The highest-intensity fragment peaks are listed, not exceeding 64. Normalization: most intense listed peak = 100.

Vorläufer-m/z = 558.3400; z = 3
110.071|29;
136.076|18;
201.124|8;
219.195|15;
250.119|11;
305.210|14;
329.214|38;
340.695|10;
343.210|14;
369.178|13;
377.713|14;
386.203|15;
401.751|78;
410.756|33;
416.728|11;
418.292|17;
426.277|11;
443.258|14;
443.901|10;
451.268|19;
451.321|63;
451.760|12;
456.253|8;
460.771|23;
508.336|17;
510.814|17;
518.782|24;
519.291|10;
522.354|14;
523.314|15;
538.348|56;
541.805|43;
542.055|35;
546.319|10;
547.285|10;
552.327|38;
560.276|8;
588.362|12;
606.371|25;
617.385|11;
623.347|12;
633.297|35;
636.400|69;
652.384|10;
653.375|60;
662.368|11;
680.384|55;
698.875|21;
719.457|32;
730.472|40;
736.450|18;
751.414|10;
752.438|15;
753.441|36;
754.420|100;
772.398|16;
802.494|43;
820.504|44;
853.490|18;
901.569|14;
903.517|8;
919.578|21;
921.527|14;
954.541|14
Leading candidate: [+304.2054]-LTSITVTDSK[+304.2054]
Posterior probability: 99%
Modifications: an iTRAQ 8-plex tag on the N-terminus and an iTRAQ 8-plex tag on K10
Chemical formula: C59[13C]14H129N17[15N]2O24
Monoisotopic mass: 1671.9868 Da
Mass error: +6.8 ppm
Explained intensity: 37%
Cleavages seen: 8 of 9
Protein: histone acetyltransferase (PHATRDRAFT_45764, B7FZQ7)
Location: 1360-1369
Order not fixed by the main ion series: T2-S3
Interpreted peaks: y1 at 451.321, y2 at 538.348, y3 at 653.375, y4 at 754.420, y4²⁺ at 377.713, y5 at 853.490, y6 at 954.541, b1 at 418.292, b3 at 606.371, b4 at 719.457, b5 at 820.504, b6 at 919.578, b3-H2O at 588.362, b5-H2O at 802.494, b6-H2O at 901.569, precursor-H2O³⁺ at 552.327, whole tag at 305.210

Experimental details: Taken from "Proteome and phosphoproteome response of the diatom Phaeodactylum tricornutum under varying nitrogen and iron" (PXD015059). Sample: Phaeodactylum tricornutum. Proteolysis was carried out with trypsin. These spectra were measured on LTQ Orbitrap Velos.